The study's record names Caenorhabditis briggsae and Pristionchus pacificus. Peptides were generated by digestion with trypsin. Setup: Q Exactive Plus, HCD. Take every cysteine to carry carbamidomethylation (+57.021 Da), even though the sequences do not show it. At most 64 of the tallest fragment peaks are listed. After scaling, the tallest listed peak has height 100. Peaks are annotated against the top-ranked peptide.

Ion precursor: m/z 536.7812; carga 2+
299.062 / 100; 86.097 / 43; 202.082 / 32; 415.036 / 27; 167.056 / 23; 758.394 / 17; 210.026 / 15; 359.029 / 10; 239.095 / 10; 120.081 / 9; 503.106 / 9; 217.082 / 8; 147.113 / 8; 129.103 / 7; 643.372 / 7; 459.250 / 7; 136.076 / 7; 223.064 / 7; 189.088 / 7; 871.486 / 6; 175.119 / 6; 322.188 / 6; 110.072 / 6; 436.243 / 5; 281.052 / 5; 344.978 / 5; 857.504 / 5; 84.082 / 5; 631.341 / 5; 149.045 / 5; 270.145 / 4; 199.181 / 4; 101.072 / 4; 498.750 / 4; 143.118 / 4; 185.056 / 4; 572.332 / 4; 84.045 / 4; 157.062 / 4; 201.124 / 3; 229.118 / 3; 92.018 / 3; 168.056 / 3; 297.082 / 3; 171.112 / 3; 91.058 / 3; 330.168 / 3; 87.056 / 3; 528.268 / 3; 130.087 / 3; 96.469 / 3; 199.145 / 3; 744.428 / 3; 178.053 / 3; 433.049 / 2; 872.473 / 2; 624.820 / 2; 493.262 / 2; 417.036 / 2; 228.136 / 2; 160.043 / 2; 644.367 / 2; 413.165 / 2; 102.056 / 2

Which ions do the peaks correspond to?
86.097	imm. L/I
87.056	imm. N
110.072	imm. H
120.081	imm. F
175.119	y1
185.056	b2-NH3
202.082	b2
322.188	y2
413.165	b4-NH3
436.243	y7(2+)
459.250	y3
493.262	y8(2+)
528.268	prec-NH3(2+)
572.332	y4
643.372	y5
758.394	y6
871.486	y7

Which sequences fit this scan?
SNIDALHFR (0.99)

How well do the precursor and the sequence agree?
m/z (calc) = 536.7803; error = +1.6 ppm.